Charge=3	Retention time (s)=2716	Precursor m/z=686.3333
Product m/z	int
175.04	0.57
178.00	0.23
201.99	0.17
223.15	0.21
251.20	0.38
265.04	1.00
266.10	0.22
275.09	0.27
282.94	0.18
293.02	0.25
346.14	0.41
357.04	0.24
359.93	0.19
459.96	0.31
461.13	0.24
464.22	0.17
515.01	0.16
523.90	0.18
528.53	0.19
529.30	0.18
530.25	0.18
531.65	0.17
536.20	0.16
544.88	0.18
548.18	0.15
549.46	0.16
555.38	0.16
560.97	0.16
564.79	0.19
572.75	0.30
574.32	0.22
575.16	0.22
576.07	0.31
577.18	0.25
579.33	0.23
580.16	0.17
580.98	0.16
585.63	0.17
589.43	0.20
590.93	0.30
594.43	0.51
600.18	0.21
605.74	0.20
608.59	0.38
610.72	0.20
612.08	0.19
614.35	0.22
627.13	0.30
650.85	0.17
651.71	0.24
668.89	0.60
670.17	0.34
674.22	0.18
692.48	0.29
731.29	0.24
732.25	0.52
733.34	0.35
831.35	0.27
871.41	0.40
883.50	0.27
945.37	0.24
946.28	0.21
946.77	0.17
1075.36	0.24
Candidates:
  YEN(deam)GKYDIKDVGVDNAGAK (0.55)
  YENGKYDIKDVGVDN(deam)AGAK (0.30)
The site of the modification is ambiguous.
Measured neutral mass: 2055.978 Da
Peaks accounted for, assuming the first:
265.04 → a2
346.14 → y4
871.41 → b7
692.48 → b12 2+
275.09 → y3
293.02 → b2
731.29 → y8
945.37 → y10
614.35 → b10 2+
674.22 → y7

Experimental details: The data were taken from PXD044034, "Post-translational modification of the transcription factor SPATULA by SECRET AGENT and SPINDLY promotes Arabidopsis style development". The sample is from Arabidopsis thaliana. Recorded for this sample: material: inflorescence. The peptides result from digestion with trypsin. Acquisition details: instrument Orbitrap Fusion, fragmentation HCD. Fragment masses are of low resolution, good to about 0.5 m/z.